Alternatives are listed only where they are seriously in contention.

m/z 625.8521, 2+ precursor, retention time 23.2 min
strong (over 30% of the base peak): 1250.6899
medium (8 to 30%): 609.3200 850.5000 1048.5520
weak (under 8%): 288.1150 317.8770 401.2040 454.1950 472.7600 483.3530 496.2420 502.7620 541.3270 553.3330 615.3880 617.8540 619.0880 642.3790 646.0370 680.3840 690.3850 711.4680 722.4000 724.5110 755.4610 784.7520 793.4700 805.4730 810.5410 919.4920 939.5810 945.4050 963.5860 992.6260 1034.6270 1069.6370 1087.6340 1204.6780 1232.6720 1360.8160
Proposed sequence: SEAIKILKGEY
Reliability: confident
Chemical formula: C57H95N13O18; Error: -1.7 ppm; Intensity explained: 68%; Bonds covered: 7 of 10; Organism: Homo sapiens; Neutral mass: 1249.690 Da; Order not fixed by the main ion series: S1-E2, K8-E10
Matched peaks: 288.1150 b(3) | 401.2040 b(4) | 496.2420 y(4) | 609.3200 y(5) | 642.3790 b(6) | 722.4000 y(6) | 755.4610 b(7) | 850.5000 y(7) | 963.5860 y(8) | 1034.6270 y(9) | 1069.6370 b(10) | 1250.6899 parent

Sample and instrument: Biological source: Homo sapiens. Conditions of this sample: material: pleural effusion cells; clinical group: epithelioid malignant pleural mesothelioma; extract: HLA class I peptides (W6/32 immunoprecipitation). Undigested sample; no protease applied. These spectra were measured on Bruker Daltonics timsTOF series.